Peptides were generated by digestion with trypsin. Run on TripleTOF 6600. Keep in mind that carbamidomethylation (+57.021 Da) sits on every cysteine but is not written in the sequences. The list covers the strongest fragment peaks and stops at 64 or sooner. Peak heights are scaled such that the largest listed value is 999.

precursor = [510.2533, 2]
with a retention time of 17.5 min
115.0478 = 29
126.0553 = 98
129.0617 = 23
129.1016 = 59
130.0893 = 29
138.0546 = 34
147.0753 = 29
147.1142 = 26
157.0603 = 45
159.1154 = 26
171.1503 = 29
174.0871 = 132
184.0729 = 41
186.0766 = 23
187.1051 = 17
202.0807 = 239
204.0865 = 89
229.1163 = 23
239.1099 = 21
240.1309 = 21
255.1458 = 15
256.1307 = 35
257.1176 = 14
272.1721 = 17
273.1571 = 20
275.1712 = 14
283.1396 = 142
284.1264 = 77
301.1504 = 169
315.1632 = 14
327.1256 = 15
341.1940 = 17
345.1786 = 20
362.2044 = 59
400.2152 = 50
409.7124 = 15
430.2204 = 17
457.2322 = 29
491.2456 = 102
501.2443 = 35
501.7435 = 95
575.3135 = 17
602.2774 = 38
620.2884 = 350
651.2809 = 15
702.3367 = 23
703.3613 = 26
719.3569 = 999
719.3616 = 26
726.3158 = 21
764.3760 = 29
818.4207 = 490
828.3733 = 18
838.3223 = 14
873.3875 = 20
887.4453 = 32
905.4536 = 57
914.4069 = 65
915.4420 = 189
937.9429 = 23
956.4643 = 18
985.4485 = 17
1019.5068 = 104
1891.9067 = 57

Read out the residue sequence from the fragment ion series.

The neutral mass of the precursor (m/z 510.2533, 2+) is 1018.492 Da.

y series, reading in from the C-terminus, initial value water plus a proton (19.018):
y1 147.1142: +128.0964 = K
y2 275.1712: +128.0570 = Q
y3 362.2044: +87.0332 = S
y4 491.2456: +129.0412 = E
y5 620.2884: +129.0428 = E
y6 719.3569: +99.0685 = V
y7 818.4207: +99.0638 = V
y8 905.4536: +87.0329 = S
From: last y ion; to: whole peptide (MH+); difference: 114.05 = N

b ladder as read from the N-terminus, with a proton (1.007) as the base:
b2 202.0807: +201.0734 = a gap that could be N + S
b3 301.1504: +99.0697 = V
b4 400.2152: +99.0648 = V
b ion 873.3875: +473.1723 = an unassigned stretch
From: last b ion; to: whole peptide (MH+ - H2O); difference: 128.10 = K

The peptide NSVVEESQK is the match, with a theoretical mass of 1018.493 Da.

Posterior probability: 99%
Assignments: 719.3569 y6, 818.4207 y7, 620.2884 y5, 202.0807 b2, 301.1504 b3, 283.1396 b3-H2O, 174.0871 a2, 491.2456 y4, 501.7435 parent-NH3(2+), 284.1264 b3-NH3, 362.2044 y3, 129.1016 y1-H2O, 905.4536 y8, 400.2152 b4, 184.0729 b2-H2O, 602.2774 y5-H2O, 501.2443 parent-H2O(2+), 887.4453 y8-H2O, 457.2322 internal VVEE, 147.1142 y1, 229.1163 internal VE, 702.3367 y6-NH3, 345.1786 y3-NH3, 873.3875 b8, 273.1571 a3, 409.7124 y7(2+), 275.1712 y2